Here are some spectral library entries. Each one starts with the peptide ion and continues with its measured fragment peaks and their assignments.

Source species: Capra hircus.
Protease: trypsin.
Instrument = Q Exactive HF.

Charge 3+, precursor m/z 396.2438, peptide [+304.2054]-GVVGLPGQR
mz=101.071 | I=6 | annotation=Imm-Q,
mz=110.071 | I=7,
mz=112.087 | I=5 | annotation=Imm-R-NH3,
mz=127.087 | I=3 | annotation=PG-CO internal,
mz=139.087 | I=3,
mz=141.093 | I=4,
mz=143.118 | I=7,
mz=145.100 | I=6,
mz=147.109 | I=7,
mz=149.116 | I=3,
mz=153.108 | I=10,
mz=155.081 | I=4 | annotation=PG internal,
mz=157.097 | I=5 | annotation=VG internal,
mz=158.092 | I=6 | annotation=y1-NH3,
mz=159.104 | I=3,
mz=163.112 | I=3,
mz=171.130 | I=4,
mz=171.146 | I=4,
mz=172.108 | I=3,
mz=175.119 | I=24 | annotation=y1,
mz=181.639 | I=4,
mz=182.145 | I=2,
mz=186.088 | I=9 | annotation=GQ internal,
mz=191.878 | I=2,
mz=201.183 | I=5,
mz=203.184 | I=6,
mz=227.416 | I=4,
mz=229.129 | I=25 | annotation=y4^2,
mz=255.145 | I=6,
mz=274.689 | I=3,
mz=282.154 | I=2,
mz=283.139 | I=14 | annotation=PGQ internal,
mz=300.166 | I=3,
mz=305.209 | I=3,
mz=325.161 | I=4,
mz=326.145 | I=6,
mz=343.171 | I=4 | annotation=y3-NH3,
mz=360.199 | I=31 | annotation=y3,
mz=362.229 | I=100 | annotation=b1,
mz=388.218 | I=3,
mz=423.201 | I=4,
mz=432.301 | I=2,
mz=433.301 | I=37 | annotation=a2,
mz=440.227 | I=18 | annotation=y4-NH3,
mz=457.252 | I=84 | annotation=y4,
mz=460.297 | I=5,
mz=461.297 | I=70 | annotation=b2,
mz=529.350 | I=3,
mz=560.367 | I=12 | annotation=b3,
mz=570.335 | I=3 | annotation=y5,
mz=589.377 | I=3,
mz=617.385 | I=25 | annotation=b4,
mz=627.359 | I=24 | annotation=y6,
mz=681.827 | I=2,
mz=726.432 | I=4 | annotation=y7
Confidence in the match: 99%

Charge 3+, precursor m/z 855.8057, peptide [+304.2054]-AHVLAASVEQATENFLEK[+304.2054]
mz=101.071 | I=14 | annotation=Imm-Q,
mz=102.055 | I=10 | annotation=Imm-E,
mz=110.071 | I=15 | annotation=Imm-H,
mz=129.066 | I=6,
mz=141.091 | I=10,
mz=143.107 | I=6,
mz=145.100 | I=12,
mz=147.109 | I=14,
mz=149.117 | I=5,
mz=155.082 | I=7,
mz=159.113 | I=6,
mz=163.112 | I=6,
mz=201.181 | I=22,
mz=203.184 | I=19,
mz=205.191 | I=7,
mz=219.192 | I=18,
mz=221.194 | I=15,
mz=223.201 | I=6,
mz=227.424 | I=6,
mz=231.096 | I=9 | annotation=TE internal,
mz=234.124 | I=6,
mz=240.098 | I=15,
mz=244.093 | I=7 | annotation=EN internal,
mz=257.156 | I=55 | annotation=b2^2,
mz=258.109 | I=9,
mz=259.091 | I=9,
mz=283.141 | I=6,
mz=284.127 | I=7,
mz=305.208 | I=14,
mz=306.690 | I=67 | annotation=b3^2,
mz=349.236 | I=8,
mz=363.232 | I=52 | annotation=b4^2,
mz=376.245 | I=37 | annotation=b1,
mz=398.750 | I=84 | annotation=b5^2,
mz=418.294 | I=15,
mz=434.269 | I=45 | annotation=b6^2,
mz=451.313 | I=44 | annotation=y1,
mz=463.790 | I=6,
mz=468.780 | I=100 | annotation=b7-H2O^2,
mz=477.784 | I=25 | annotation=b7^2,
mz=485.308 | I=13 | annotation=a2,
mz=513.306 | I=58 | annotation=b2,
mz=517.359 | I=14,
mz=518.313 | I=20 | annotation=b8-H2O^2,
mz=562.341 | I=11 | annotation=y2-H2O,
mz=580.356 | I=29 | annotation=y2,
mz=584.380 | I=11 | annotation=a3,
mz=591.841 | I=14 | annotation=b9^2,
mz=612.372 | I=46 | annotation=b3,
mz=630.448 | I=10,
mz=655.871 | I=6 | annotation=b10^2,
mz=656.371 | I=6 | annotation=b10^2 M+1,
mz=691.386 | I=6 | annotation=b11^2,
mz=693.442 | I=30 | annotation=y3,
mz=725.458 | I=31 | annotation=b4,
mz=796.493 | I=31 | annotation=b5,
mz=840.515 | I=11 | annotation=y4,
mz=867.531 | I=27 | annotation=b6,
mz=936.554 | I=24 | annotation=b7-H2O,
mz=937.540 | I=12,
mz=954.555 | I=24 | annotation=b7,
mz=1035.615 | I=12 | annotation=b8-H2O,
mz=1182.679 | I=15 | annotation=b9,
mz=1184.644 | I=7 | annotation=y7
Confidence in the match: 95%

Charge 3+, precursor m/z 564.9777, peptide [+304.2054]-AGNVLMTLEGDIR
mz=104.053 | I=12 | annotation=Imm-M,
mz=110.072 | I=7,
mz=139.087 | I=7,
mz=141.094 | I=11,
mz=143.105 | I=4,
mz=145.100 | I=14,
mz=147.110 | I=15,
mz=149.116 | I=7,
mz=153.108 | I=5,
mz=156.114 | I=3,
mz=159.105 | I=4,
mz=169.134 | I=3,
mz=169.561 | I=4,
mz=170.754 | I=3,
mz=171.036 | I=4,
mz=175.119 | I=15 | annotation=y1,
mz=187.144 | I=5,
mz=201.183 | I=12,
mz=203.184 | I=9,
mz=205.191 | I=8,
mz=215.119 | I=3,
mz=219.192 | I=12,
mz=221.195 | I=12,
mz=223.202 | I=7,
mz=227.419 | I=12,
mz=271.177 | I=4 | annotation=y2-NH3,
mz=288.204 | I=42 | annotation=y2,
mz=301.185 | I=3,
mz=304.225 | I=4,
mz=305.208 | I=22,
mz=354.071 | I=3,
mz=359.625 | I=3,
mz=376.245 | I=11 | annotation=b1,
mz=418.297 | I=4,
mz=424.284 | I=27,
mz=433.272 | I=8 | annotation=b2,
mz=451.309 | I=5,
mz=452.275 | I=100,
mz=460.255 | I=3 | annotation=y4,
mz=519.313 | I=4 | annotation=a3,
mz=525.837 | I=6,
mz=537.367 | I=13,
mz=547.309 | I=52 | annotation=b3,
mz=561.361 | I=9,
mz=589.297 | I=6 | annotation=y5,
mz=618.380 | I=7,
mz=646.380 | I=27 | annotation=b4,
mz=702.375 | I=5 | annotation=y6,
mz=759.469 | I=7 | annotation=b5,
mz=803.432 | I=10 | annotation=y7,
mz=808.129 | I=3,
mz=934.482 | I=6 | annotation=y8,
mz=935.470 | I=5,
mz=1634.793 | I=4
Confidence in the match: 99%

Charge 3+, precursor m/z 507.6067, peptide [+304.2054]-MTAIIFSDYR
mz=102.055 | I=7,
mz=104.053 | I=6 | annotation=Imm-M,
mz=136.076 | I=23 | annotation=Imm-Y,
mz=145.100 | I=12,
mz=147.110 | I=13,
mz=153.108 | I=15,
mz=158.093 | I=13 | annotation=y1-NH3,
mz=170.949 | I=9,
mz=171.024 | I=7,
mz=171.200 | I=8,
mz=175.120 | I=32 | annotation=y1,
mz=181.030 | I=7,
mz=201.182 | I=6,
mz=227.423 | I=41,
mz=233.165 | I=8,
mz=239.960 | I=6,
mz=260.148 | I=15,
mz=305.208 | I=11,
mz=321.157 | I=12 | annotation=y2-NH3,
mz=321.609 | I=6,
mz=338.183 | I=100 | annotation=y2,
mz=350.137 | I=9 | annotation=FSD internal,
mz=353.807 | I=6,
mz=418.297 | I=8,
mz=436.248 | I=32 | annotation=b1,
mz=493.267 | I=8,
mz=519.287 | I=40 | annotation=b2-H2O,
mz=537.298 | I=28 | annotation=b2,
mz=540.241 | I=17 | annotation=y4,
mz=564.314 | I=7,
mz=579.683 | I=7,
mz=580.342 | I=9 | annotation=a3,
mz=590.327 | I=15 | annotation=b3-H2O,
mz=608.334 | I=59 | annotation=b3,
mz=687.313 | I=35 | annotation=y5,
mz=721.419 | I=12 | annotation=b4,
mz=800.400 | I=18 | annotation=y6,
mz=906.128 | I=7,
mz=1231.843 | I=7
Confidence in the match: 99%

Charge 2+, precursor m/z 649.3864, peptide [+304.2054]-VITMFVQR
mz=101.072 | I=10 | annotation=Imm-Q,
mz=104.053 | I=12 | annotation=Imm-M,
mz=110.071 | I=20,
mz=112.087 | I=21 | annotation=Imm-R-NH3,
mz=132.566 | I=10,
mz=136.076 | I=21,
mz=138.767 | I=8,
mz=141.092 | I=21,
mz=143.102 | I=9,
mz=145.101 | I=23,
mz=147.109 | I=31,
mz=151.028 | I=9,
mz=157.097 | I=10,
mz=158.093 | I=19 | annotation=y1-NH3,
mz=159.105 | I=11,
mz=160.253 | I=10,
mz=163.111 | I=14,
mz=175.119 | I=80 | annotation=y1,
mz=184.864 | I=8,
mz=201.182 | I=45,
mz=203.185 | I=31,
mz=205.189 | I=12,
mz=221.195 | I=29,
mz=227.423 | I=67,
mz=286.152 | I=28 | annotation=y2-NH3,
mz=304.225 | I=14,
mz=305.211 | I=24 | annotation=intact tag,
mz=314.212 | I=10,
mz=328.168 | I=17,
mz=351.594 | I=10,
mz=376.284 | I=20 | annotation=a1,
mz=380.165 | I=17 | annotation=TMF internal,
mz=404.275 | I=72 | annotation=b1,
mz=451.310 | I=16,
mz=458.303 | I=8,
mz=517.354 | I=12,
mz=532.289 | I=9 | annotation=y4-NH3,
mz=549.315 | I=28 | annotation=y4,
mz=600.410 | I=10 | annotation=b3-H2O,
mz=618.405 | I=10 | annotation=b3,
mz=680.350 | I=24 | annotation=y5,
mz=749.450 | I=26 | annotation=b4,
mz=781.399 | I=46 | annotation=y6,
mz=894.489 | I=67 | annotation=y7,
mz=904.479 | I=22,
mz=993.553 | I=100,
mz=1077.577 | I=11,
mz=1151.650 | I=28,
mz=1155.661 | I=25,
mz=1157.647 | I=15
Confidence in the match: 90%

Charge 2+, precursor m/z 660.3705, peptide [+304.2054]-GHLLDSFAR
mz=110.072 | I=90 | annotation=Imm-H,
mz=129.103 | I=11,
mz=136.077 | I=13,
mz=139.087 | I=16,
mz=141.093 | I=14,
mz=147.109 | I=23,
mz=149.117 | I=12,
mz=158.092 | I=17 | annotation=y1-NH3,
mz=159.104 | I=18,
mz=163.113 | I=11,
mz=165.116 | I=15,
mz=175.119 | I=73 | annotation=y1,
mz=195.088 | I=29,
mz=201.115 | I=14,
mz=201.181 | I=24,
mz=203.184 | I=33,
mz=205.191 | I=20,
mz=223.156 | I=13,
mz=227.417 | I=24,
mz=229.130 | I=25 | annotation=y2-NH3,
mz=250.148 | I=17,
mz=268.676 | I=17,
mz=278.070 | I=10,
mz=305.208 | I=14,
mz=306.690 | I=23,
mz=308.176 | I=18,
mz=317.181 | I=24,
mz=362.230 | I=49 | annotation=b1,
mz=404.278 | I=25,
mz=420.748 | I=20 | annotation=b5^2,
mz=464.259 | I=11 | annotation=b6^2,
mz=471.296 | I=21 | annotation=a2,
mz=480.253 | I=94 | annotation=y4,
mz=490.284 | I=19,
mz=499.289 | I=44 | annotation=b2,
mz=615.688 | I=16,
mz=708.370 | I=14 | annotation=y6,
mz=799.464 | I=13,
mz=821.450 | I=31 | annotation=y7,
mz=958.507 | I=22 | annotation=y8,
mz=1009.541 | I=12,
mz=1015.537 | I=100,
mz=1171.610 | I=16,
mz=1173.633 | I=20,
mz=1177.623 | I=17,
mz=1179.638 | I=12
Confidence in the match: 99%